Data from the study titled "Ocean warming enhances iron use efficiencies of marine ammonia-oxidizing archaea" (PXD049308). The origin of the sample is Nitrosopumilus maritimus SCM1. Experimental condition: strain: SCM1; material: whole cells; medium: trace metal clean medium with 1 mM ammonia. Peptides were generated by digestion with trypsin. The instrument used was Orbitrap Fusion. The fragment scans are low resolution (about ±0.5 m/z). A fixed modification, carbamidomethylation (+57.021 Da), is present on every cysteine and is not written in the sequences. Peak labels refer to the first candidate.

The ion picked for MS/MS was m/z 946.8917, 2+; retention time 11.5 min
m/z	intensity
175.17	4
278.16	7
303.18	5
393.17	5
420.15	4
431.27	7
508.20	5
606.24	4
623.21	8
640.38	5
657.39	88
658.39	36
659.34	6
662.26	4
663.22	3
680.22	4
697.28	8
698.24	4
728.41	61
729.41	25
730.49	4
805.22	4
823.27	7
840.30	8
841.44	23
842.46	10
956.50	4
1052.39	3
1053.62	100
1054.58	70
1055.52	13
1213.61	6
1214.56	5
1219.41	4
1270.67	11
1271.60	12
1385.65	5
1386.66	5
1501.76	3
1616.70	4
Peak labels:
ion	m/z
y9	1053.62
y5	657.39
y9 iso1	1054.58
y6	728.41
y5 iso1	658.39
y6 iso1	729.41
y7	841.44
y11	1270.67
y7 iso1	842.46
b7	840.30
b5	623.21
b2	278.16
y3	431.27
b7-NH3	823.27
y10	1213.61
y10 iso1	1214.56
b4	508.20
b3	393.17
y2	303.18
y5-NH3	640.38
y12 iso1	1386.66
y12	1385.65
b5-NH3	606.24
b6-H2O	662.26
b6	680.22
y8	956.50
b11-NH3	1219.41
y1	175.17
b9	1052.39
Assignment: YNDDDGCPDIAPEQQR (99%)
Mods: only the fixed ones | Elemental formula: C76H113N23O32S | Explained intensity: 89% | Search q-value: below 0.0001 | From protein: Thrombospondin type 3 repeat (Nmar_1526, A9A4W8)